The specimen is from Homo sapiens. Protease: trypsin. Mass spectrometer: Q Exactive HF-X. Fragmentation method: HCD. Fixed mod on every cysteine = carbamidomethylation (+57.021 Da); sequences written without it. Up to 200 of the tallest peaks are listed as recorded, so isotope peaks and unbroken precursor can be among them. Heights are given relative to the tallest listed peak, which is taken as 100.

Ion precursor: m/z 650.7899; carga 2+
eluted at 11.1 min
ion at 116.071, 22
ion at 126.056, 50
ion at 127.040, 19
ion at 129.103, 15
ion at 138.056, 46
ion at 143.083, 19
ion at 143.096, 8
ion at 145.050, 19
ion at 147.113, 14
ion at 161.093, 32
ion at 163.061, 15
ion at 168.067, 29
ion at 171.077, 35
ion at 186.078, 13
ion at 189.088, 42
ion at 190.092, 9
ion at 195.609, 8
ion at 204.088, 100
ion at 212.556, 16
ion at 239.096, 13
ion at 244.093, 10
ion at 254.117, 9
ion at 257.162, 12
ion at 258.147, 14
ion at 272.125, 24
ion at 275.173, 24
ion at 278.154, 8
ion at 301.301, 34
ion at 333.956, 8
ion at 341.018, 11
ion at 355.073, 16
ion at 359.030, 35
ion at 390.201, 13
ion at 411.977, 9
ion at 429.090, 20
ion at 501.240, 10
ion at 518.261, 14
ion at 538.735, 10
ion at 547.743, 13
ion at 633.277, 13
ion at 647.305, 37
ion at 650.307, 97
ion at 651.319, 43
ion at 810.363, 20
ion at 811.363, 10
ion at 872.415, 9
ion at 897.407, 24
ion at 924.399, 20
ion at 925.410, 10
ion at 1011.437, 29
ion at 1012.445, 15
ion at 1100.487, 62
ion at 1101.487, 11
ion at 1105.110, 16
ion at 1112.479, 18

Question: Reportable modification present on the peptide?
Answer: No, there is none to report.

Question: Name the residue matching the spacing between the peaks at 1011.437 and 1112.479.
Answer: The gap amounts to 101.042; the matching residue is threonine (T) at residue mass 101.048.

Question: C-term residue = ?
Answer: Lysine, i.e. K.

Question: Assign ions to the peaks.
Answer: b2 189.088, y5 647.305, b2-H2O 171.077, a2 161.093, y8 1011.437, y2 275.173, b3-H2O 272.125, y7 924.399, y6 810.363, y9 1112.479, y1-H2O 129.103, y8 isotope 1012.445, y2-NH3 258.147, y4 518.261, y1 147.113, y3 390.201, y9-H2O++ 547.743, y2-H2O 257.162, y4-NH3 501.240, y7 isotope 925.410, y6 isotope 811.363, b2 isotope 190.092

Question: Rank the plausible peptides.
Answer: STTSNYEQDQK, 99%

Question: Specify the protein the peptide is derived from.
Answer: Fibronectin (FN1, P02751), residues 387 to 397.